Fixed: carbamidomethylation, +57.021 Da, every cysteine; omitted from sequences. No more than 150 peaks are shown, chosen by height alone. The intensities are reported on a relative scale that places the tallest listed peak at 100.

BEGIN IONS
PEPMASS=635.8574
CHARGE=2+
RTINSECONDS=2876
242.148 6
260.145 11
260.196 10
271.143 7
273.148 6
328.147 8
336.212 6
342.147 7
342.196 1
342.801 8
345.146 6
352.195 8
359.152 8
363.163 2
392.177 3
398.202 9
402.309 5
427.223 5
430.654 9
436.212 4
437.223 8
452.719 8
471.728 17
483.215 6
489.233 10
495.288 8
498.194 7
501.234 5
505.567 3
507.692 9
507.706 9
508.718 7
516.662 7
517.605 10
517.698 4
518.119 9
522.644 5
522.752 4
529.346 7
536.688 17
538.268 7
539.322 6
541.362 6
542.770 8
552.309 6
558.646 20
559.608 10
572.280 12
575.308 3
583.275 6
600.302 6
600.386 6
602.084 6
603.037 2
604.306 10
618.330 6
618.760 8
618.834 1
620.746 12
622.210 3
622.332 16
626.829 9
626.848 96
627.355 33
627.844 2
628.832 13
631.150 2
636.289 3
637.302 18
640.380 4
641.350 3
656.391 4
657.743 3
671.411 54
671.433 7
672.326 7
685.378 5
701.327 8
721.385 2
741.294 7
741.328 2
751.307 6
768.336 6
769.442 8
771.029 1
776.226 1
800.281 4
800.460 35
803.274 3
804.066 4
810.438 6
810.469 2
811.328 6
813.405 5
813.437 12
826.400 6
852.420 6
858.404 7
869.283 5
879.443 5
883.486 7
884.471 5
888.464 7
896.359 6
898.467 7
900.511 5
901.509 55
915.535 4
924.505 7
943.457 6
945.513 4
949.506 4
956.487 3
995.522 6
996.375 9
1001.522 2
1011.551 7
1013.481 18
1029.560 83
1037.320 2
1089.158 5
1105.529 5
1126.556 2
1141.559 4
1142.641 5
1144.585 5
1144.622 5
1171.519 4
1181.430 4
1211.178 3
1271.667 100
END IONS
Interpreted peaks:
y4	529.346
y5	600.386
y6	671.411
y6 2+	336.212
y7	800.460
y8	901.509
y9	1029.560
y10	1142.641
b2	242.148
b5	600.302
y8-H2O	883.486
y8-NH3	884.471
y9-H2O	1011.551
b3-H2O	352.195
b5-NH3	583.275
b8-H2O	852.420
prec-H2O 2+	626.848
prec-H2O 2+ isotope	627.355
Peptide call: QIQTEAAQLLR, 99%
Modified residues: none | Chemical formula: C54H95N17O18 | Matched intensity: 34% | Bonds covered: 7 of 10 | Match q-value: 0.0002 | Protein match: Regulator of microtubule dynamics protein 1 (RMDN1, Q32KL4) | Taxon: Bos taurus

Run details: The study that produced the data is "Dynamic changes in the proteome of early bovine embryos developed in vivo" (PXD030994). The sample derives from Bos taurus. Sample details: strain: Holstein (donor dams); material: pooled embryos; setting: developed in vivo; time: 8-12 cell stage. The proteins underwent trypsin digestion. Instrument | timsTOF Pro.